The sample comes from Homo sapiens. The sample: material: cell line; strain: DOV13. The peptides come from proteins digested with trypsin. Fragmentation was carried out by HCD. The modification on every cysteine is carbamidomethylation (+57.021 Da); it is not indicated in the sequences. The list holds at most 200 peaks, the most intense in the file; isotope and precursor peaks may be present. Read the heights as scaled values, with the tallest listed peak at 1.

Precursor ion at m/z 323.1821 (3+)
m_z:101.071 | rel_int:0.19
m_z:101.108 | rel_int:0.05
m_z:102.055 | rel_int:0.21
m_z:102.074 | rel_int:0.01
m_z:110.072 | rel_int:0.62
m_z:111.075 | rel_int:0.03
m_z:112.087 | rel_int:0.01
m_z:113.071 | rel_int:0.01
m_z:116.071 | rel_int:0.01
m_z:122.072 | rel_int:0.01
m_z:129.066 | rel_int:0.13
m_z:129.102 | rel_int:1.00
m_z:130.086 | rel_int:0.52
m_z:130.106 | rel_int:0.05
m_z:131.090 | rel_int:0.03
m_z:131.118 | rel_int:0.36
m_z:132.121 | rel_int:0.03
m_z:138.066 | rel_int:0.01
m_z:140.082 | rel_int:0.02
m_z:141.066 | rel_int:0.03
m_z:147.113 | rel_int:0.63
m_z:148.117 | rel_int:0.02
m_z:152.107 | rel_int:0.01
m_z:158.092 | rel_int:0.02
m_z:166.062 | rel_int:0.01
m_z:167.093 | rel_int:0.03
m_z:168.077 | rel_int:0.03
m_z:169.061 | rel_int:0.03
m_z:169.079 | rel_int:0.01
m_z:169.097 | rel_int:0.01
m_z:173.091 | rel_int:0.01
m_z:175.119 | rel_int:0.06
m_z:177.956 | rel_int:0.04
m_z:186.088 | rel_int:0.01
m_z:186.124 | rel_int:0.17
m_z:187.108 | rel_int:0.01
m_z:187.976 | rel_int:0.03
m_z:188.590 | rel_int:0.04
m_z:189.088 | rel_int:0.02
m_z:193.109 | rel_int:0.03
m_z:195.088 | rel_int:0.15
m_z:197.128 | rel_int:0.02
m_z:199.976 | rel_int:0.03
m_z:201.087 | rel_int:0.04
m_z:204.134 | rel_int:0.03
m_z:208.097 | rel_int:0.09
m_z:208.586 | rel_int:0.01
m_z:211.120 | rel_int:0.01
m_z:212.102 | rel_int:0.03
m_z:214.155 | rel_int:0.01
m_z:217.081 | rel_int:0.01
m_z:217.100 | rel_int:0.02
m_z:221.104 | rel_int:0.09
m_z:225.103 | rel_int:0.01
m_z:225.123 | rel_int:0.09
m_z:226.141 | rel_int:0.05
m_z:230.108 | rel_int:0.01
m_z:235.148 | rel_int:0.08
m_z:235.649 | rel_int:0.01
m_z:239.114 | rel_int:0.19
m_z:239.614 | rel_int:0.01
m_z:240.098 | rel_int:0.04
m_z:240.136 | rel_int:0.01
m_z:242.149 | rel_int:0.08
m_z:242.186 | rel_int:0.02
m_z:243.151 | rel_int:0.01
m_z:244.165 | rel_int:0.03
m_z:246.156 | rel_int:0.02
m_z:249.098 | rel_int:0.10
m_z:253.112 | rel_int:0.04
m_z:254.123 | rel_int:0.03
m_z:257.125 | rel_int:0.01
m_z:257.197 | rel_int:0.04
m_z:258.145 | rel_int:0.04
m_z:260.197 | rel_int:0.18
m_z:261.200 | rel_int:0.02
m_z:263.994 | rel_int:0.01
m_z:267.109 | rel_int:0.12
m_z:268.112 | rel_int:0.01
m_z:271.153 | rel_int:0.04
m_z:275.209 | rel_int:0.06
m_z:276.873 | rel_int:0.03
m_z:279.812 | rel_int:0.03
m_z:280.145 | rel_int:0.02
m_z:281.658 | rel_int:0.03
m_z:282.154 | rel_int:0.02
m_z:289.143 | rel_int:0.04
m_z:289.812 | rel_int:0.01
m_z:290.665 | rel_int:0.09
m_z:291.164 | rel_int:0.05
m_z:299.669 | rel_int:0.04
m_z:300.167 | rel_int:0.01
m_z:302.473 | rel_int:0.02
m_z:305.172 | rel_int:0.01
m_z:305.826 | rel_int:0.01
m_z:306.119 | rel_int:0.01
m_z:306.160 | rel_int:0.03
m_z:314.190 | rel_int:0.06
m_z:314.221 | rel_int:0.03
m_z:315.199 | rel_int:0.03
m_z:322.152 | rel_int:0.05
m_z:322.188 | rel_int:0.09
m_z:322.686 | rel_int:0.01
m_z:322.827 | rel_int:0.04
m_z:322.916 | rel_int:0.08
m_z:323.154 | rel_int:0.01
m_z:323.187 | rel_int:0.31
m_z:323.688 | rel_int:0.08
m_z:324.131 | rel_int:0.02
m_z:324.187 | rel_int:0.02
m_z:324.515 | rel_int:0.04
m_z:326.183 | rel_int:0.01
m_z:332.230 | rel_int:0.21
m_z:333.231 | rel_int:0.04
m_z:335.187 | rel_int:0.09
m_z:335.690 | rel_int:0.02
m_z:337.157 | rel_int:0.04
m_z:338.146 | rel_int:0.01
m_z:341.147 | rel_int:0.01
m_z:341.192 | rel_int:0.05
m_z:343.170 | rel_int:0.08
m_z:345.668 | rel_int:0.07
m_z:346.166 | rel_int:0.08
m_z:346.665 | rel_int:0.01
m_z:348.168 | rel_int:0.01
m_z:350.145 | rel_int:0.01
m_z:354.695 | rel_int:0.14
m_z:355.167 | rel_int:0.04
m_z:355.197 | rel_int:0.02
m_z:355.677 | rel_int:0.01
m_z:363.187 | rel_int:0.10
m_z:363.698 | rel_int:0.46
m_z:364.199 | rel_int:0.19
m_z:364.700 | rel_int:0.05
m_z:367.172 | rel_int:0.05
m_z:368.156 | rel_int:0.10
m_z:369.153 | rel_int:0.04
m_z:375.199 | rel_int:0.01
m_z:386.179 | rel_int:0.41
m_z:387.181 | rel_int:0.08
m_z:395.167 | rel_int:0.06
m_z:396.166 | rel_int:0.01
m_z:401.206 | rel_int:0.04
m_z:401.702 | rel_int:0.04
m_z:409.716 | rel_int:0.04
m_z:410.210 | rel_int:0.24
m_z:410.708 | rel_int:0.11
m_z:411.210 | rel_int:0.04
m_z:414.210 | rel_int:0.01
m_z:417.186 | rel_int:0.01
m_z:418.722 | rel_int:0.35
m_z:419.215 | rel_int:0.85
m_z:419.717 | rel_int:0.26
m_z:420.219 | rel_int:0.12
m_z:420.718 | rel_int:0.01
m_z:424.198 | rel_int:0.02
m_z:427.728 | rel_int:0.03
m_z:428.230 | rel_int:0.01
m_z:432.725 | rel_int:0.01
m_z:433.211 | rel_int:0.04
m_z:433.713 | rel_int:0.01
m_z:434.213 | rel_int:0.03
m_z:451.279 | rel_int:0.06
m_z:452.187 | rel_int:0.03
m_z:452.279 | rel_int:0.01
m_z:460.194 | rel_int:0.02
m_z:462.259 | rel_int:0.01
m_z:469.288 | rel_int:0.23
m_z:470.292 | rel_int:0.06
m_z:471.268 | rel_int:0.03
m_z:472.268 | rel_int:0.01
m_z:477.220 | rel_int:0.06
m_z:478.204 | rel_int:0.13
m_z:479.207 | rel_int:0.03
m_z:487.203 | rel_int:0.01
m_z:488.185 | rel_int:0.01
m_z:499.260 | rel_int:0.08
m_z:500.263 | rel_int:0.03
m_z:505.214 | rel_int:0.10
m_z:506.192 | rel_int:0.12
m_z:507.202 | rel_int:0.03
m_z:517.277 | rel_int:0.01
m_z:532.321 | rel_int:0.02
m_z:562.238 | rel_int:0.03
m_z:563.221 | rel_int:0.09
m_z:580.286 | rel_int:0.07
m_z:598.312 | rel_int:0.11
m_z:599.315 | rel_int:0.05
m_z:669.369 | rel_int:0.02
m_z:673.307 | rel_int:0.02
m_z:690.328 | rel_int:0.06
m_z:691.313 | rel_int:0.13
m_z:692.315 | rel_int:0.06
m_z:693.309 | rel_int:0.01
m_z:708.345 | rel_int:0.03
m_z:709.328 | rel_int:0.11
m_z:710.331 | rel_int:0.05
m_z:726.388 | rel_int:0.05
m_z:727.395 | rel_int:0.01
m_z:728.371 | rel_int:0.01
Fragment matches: Q immonium at 101.071; K immonium at 101.108; E immonium at 102.055; Q immonium isotope at 102.074; H immonium at 110.072; H immonium isotope at 111.075; internal GA at 129.066; y1-H2O at 129.102; y1-NH3 at 130.086; y1-H2O isotope at 130.106; y1-NH3 isotope at 131.090; y1 at 147.113; y1 isotope at 148.117; internal QG-CO at 158.092; internal HG-CO at 167.093; internal AE-CO at 173.091; internal QG at 186.088; internal GK at 186.124; internal HG at 195.088; internal AE at 201.087; a2 at 214.155; b2-NH3 at 225.123; y4(2+) at 235.148; y4(2+) isotope at 235.649; internal EH-CO at 239.114; b2 at 242.149; b2 isotope at 243.151; internal EH-H2O at 249.098; internal QGA at 257.125; y2-H2O at 257.197; internal EH at 267.109; internal EH isotope at 268.112; y2 at 275.209; y5-H2O(2+) at 290.665; y5-H2O(2+) isotope at 291.164; y5(2+) at 299.669; internal EHG-H2O at 306.119; y3-H2O at 314.221; y3-NH3 at 315.199; internal EHG at 324.131; y6-H2O(2+) at 326.183; y3 at 332.230; y3 isotope at 333.231; y6(2+) at 335.187; y6(2+) isotope at 335.690; internal AEH at 338.146; y7-H2O(2+) at 354.695; y7-H2O(2+) isotope at 355.197; y7(2+) at 363.698; y7(2+) isotope at 364.199; y7(2+) 2nd isotope at 364.700; internal GAEH at 395.167; internal GAEH isotope at 396.166; y8-H2O(2+) at 418.722; y8-NH3(2+) at 419.215; y8-NH3(2+) isotope at 419.717; y8-NH3(2+) 2nd isotope at 420.219; y8-NH3(2+) 3rd isotope at 420.718; y8(2+) at 427.728; y8(2+) isotope at 428.230; y4-H2O at 451.279; y4-H2O isotope at 452.279; y4 at 469.288; y4 isotope at 470.292; y6 at 669.369; y7 at 726.388; y7 isotope at 727.395
Call: LQGAEHGKK
Confidence: 0.99
Mods: none; Backbone bonds with an ion: 8 of 8; Protein: Cytoplasmic dynein 1 light intermediate chain 2 (DYNC1LI2, O43237); Residues the ladder does not order: none